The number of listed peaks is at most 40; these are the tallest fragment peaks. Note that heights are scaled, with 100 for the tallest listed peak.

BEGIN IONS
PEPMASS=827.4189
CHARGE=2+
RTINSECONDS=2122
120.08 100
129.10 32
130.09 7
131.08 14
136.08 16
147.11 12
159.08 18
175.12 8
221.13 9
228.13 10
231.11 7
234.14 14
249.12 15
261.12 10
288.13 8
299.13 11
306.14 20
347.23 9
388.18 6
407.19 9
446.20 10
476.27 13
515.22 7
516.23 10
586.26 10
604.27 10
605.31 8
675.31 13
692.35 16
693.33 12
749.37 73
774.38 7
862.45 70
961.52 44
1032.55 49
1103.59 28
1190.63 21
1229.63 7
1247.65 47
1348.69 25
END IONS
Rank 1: unidentified

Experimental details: Cleavage enzyme: trypsin. Recorded with HCD fragmentation (instrument: Q Exactive HF).